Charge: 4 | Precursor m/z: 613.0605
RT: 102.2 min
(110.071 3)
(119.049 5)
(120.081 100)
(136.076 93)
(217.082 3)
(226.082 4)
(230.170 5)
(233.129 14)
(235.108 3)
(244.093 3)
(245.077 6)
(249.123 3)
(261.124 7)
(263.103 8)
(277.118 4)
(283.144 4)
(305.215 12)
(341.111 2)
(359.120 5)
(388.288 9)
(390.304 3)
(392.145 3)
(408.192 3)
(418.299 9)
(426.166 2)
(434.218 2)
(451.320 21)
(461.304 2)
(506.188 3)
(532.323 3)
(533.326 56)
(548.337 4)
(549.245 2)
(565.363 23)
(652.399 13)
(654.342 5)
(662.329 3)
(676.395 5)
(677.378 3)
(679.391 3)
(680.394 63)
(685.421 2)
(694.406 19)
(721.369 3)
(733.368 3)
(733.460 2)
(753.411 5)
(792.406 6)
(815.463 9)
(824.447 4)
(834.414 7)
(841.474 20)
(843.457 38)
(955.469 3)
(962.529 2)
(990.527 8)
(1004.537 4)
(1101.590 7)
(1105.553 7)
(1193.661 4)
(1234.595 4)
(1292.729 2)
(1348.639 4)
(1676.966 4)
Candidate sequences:
  (tmtpro)-IDFYFDENPYFENK(tmtpro), high, 99%
Mods: a TMTpro tag on the N-terminus and a TMTpro tag on K14
Elemental formula: C104[13C]14H163N19[15N]4O33
Mass error: -0.2 ppm
Bond coverage: 13 of 13
Precursor neutral mass: 2448.213 Da
Peaks accounted for: Imm-F 120.081, Imm-Y 136.076, internal-DE-CO 217.082, internal-EN-H2O 226.082, internal-PY-CO 233.129, internal-DF-CO 235.108, internal-EN 244.093, internal-DE 245.077, internal-FE-CO 249.123, internal-PY 261.124, internal-DF 263.103, internal-FE 277.118, intact tag 305.215, internal-DEN-H2O 341.111, internal-DEN 359.120, a1 390.304, internal-FDE 392.145, internal-PYF 408.192, b1 418.299, internal-DFY 426.166, y1 451.320, internal-FDEN 506.188, b2 533.326, y2-NH3 548.337, y2 565.363, a3 652.399, y3-H2O 676.395, y3-NH3 677.378, b3 680.394, y3 694.406, a4 815.463, y4-NH3 824.447, y4 841.474, b4 843.457, a5 962.529, b5 990.527, y5 1004.537, y6 1101.590, b6 1105.553, b7 1234.595, b8 1348.639

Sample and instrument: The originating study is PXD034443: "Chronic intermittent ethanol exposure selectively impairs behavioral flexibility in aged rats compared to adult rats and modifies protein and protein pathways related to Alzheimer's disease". The sample was obtained from Rattus norvegicus. The sample: material: hippocampus; time: young adult (8 weeks old at start); tmt mix: ethanol gavage and water gavage rats; fraction: 1. The proteins were cleaved with trypsin. What were the spectra measured on? Q Exactive HF.